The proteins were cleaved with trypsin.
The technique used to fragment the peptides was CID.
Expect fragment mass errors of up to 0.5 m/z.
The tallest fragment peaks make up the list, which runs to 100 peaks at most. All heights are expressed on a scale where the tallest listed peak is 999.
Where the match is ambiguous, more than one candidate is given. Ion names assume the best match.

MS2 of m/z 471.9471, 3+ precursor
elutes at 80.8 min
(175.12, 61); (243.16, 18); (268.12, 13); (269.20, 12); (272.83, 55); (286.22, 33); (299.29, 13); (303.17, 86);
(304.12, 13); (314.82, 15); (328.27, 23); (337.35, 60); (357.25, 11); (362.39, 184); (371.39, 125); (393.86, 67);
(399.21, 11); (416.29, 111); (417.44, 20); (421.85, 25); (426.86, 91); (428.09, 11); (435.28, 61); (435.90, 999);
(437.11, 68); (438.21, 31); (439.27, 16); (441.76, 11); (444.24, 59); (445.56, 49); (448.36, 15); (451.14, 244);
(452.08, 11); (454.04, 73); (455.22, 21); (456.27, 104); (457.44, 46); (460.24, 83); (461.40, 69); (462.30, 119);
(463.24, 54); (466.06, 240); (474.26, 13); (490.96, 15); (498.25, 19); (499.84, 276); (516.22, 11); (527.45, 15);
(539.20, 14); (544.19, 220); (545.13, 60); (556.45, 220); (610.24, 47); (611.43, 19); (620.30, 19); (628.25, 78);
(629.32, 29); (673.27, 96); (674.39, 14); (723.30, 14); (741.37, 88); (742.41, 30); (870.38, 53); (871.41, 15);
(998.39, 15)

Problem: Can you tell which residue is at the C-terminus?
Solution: Arginine [R].

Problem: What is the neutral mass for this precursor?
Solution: 1412.819 Da, where the mass equals 3 times (m/z − 1.00728).

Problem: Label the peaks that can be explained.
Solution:
- 435.90: b6++
- 499.84: b8++
- 466.06: prec-H2O+++
- 556.45: b9++
- 544.19: y5
- 362.39: b5-H2O++
- 371.39: b5++
- 462.30: b7-H2O++
- 416.29: y3 or a2
- 456.27: y4-NH3
- 673.27: y6
- 426.86: b6-H2O++
- 741.37: b5
- 303.17: y2
- 628.25: b4
- 393.86: y7++
- 175.12: y1
- 337.35: y6++
- 545.13: y5 iso1
- 444.24: b2
- 272.83: y5++
- 870.38: b6
- 610.24: b4-H2O
- 742.41: b5 iso1
- 629.32: b4 iso1
- 328.27: y6-H2O++
- 611.43: b4-H2O iso1
- 871.41: b6 iso1
- 674.39: y6 iso1

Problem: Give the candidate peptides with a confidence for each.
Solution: (tmt)-LTPSLEAGLQR
Estimated probability: 99%

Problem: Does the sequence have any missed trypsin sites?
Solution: No missed sites.

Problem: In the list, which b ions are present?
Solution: b2, b4, b5, b6, b8 and b9.